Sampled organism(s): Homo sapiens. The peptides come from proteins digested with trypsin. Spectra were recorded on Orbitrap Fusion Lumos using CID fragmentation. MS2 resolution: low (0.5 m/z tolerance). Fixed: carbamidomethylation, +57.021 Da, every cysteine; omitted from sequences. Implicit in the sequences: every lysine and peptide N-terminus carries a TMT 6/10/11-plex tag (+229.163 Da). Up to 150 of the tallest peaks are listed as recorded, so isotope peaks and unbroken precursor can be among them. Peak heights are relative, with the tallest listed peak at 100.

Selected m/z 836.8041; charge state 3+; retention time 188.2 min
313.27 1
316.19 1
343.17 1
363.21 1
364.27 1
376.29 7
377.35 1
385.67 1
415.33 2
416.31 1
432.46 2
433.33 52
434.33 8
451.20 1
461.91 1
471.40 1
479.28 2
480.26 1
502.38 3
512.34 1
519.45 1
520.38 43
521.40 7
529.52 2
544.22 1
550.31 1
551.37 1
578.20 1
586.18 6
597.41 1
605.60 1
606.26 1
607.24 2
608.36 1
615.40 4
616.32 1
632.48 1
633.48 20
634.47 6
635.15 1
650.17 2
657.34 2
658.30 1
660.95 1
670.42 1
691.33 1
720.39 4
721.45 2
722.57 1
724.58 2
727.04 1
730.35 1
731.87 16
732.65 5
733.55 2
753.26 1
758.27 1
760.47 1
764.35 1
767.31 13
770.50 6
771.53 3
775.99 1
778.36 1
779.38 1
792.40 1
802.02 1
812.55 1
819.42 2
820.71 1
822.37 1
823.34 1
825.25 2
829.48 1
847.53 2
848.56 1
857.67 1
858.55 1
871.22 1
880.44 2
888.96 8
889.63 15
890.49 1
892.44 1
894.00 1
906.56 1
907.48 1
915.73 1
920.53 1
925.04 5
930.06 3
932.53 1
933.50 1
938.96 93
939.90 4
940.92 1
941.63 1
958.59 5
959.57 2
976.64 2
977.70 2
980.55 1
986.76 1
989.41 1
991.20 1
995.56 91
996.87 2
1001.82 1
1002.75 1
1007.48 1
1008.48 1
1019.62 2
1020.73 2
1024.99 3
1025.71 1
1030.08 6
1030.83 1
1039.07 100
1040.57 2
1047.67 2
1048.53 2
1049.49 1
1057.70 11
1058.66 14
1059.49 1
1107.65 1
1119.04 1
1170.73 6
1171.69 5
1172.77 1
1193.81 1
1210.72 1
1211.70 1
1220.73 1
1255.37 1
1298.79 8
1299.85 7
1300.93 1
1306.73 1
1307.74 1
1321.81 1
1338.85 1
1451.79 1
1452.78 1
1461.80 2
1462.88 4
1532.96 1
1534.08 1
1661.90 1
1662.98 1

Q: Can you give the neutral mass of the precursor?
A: Multiplying (m/z − 1.00728) by 3 gives a neutral mass of 2507.390 Da.

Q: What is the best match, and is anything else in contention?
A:
#1 IQDALSTVLQYAEDVLSGK - 99%

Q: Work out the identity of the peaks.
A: 376.29 [y1+] | 433.33 [y2+] | 520.38 [y3+] | 633.48 [y4+] | 847.53 [y6+] | 976.64 [y7+] | 1047.67 [y8+] | 770.50 [b5+] | 1057.70 [b8+] | 1170.73 [b9+] | 1298.79 [b10+] | 731.87 [b11++] | 888.96 [b14++] | 938.96 [b15++] | 415.33 [y2-H2O+] | 502.38 [y3-H2O+] | 615.40 [y4-H2O+] | 1040.57 [b8-NH3+] | 767.31 [b12++ or y12-H2O++] | 377.35 [y1+ M+1] | 416.31 [y2-H2O+ M+1] | 434.33 [y2+ M+1] | 521.40 [y3+ M+1] | 616.32 [y4-H2O+ M+1] | 634.47 [y4+ M+1] | 771.53 [b5+ M+1] | 848.56 [y6+ M+1] | 1048.53 [y8+ M+1] | 1299.85 [b10+ M+1]

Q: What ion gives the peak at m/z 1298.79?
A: The m/z 1298.79 peak is b10+, meaning the first 10 residues (IQDALSTVLQ), charge 1+.

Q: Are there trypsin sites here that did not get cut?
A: Missed sites: 0.

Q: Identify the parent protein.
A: Eukaryotic translation initiation factor 3 subunit F (EIF3F, O00303), residues 279 to 297.

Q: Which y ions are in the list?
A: y1, y2, y3, y4, y6, y7 and y8.